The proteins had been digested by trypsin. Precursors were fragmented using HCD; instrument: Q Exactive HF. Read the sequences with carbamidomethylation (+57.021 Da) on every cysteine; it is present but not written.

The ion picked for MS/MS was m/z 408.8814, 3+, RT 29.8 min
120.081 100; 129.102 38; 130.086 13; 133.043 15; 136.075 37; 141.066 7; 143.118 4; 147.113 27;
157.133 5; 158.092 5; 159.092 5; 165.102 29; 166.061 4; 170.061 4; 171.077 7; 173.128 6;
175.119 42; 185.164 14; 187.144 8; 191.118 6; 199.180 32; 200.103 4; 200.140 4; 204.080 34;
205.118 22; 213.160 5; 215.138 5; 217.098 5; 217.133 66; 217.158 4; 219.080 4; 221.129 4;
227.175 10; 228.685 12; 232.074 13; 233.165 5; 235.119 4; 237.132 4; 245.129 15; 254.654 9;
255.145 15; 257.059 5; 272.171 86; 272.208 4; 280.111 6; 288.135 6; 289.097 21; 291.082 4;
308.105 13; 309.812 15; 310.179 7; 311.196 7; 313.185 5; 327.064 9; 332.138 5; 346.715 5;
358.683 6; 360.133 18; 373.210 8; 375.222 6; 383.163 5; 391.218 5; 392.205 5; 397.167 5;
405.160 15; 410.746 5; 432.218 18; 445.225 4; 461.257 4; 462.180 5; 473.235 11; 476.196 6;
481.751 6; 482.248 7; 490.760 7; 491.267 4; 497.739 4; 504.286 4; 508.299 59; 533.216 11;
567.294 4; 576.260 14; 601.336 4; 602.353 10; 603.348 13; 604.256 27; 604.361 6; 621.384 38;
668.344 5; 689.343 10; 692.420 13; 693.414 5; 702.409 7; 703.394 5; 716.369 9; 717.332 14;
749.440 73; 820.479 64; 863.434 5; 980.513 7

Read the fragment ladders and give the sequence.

The 3+ precursor at m/z 408.8814 corresponds to a neutral mass of 1223.622 Da.

In the y series, reading runs from the C-terminus and begins at water plus a proton (19.018):
y1 175.119: +156.101 = R
y2 272.171: +97.052 = P
y4 508.299: +236.128 = maybe H + V; order not shown
y5 621.384: +113.085 = L/I
y6 692.420: +71.036 = A
y7 749.440: +57.020 = G
y8 820.479: +71.039 = A
y9 980.513: +160.034 = C(+57.02)
Delta mass, final y ion to intact peptide (MH+): 244.12 = maybe F + P, or L/I + M; order not shown

Series: b; read from: N-terminus; start: a proton (1.007):
b2 245.129: +244.122 = maybe F + P, or L/I + M; order not shown
b3 405.160: +160.031 = C(+57.02)
b4 476.196: +71.036 = A
b5 533.216: +57.020 = G
b6 604.256: +71.040 = A
b7 717.332: +113.076 = L/I

That gives [244.122 Da]CAGAL[236.128 Da]PR; these steps do not settle the rest. L stands for leucine or isoleucine, which have the same mass.

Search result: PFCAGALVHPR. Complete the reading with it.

244.122: PF, 244.121 by calculation
236.128: VH, 236.127 by calculation
Its calculated mass is 1223.623 Da, and the precursor gives 1223.622.

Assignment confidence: 99%
Identified fragments: imm. F = 120.081; y(2) = 272.171; y(7) = 749.440; a(2) = 217.133; y(8) = 820.479; y(4) = 508.299; y(1) = 175.119; y(5) = 621.384; int(CA-CO) = 204.080; b(6) = 604.256; y(3)++ = 205.118; int(CAG) = 289.097; int(CAGA) = 360.133; b(3) = 405.160; imm. C(cam) = 133.043; b(2) = 245.129; y(2)-NH3 = 255.145; b(7) = 717.332; int(LV-CO) = 185.164; a(6) = 576.260; y(6) = 692.420; int(FC) = 308.105; int(CA) = 232.074; b(5) = 533.216; a(7) = 689.343; y(4)++ = 254.654; y(9)++ = 490.760; y(5)++ = 311.196; y(9) = 980.513; y(9)-NH3++ = 482.248; y(7)++ = 375.222; int(FC-CO) = 280.111; b(4) = 476.196; y(5)-NH3 = 604.361; y(6)++ = 346.715; int(LV) = 213.160; int(AGAL) = 313.185; y(3)-NH3 = 392.205; y(8)++ = 410.746; y(1)-NH3 = 158.092; y(3)-H2O = 391.218; int(AGA) = 200.103; y(4)-NH3 = 491.267; int(HP) = 235.119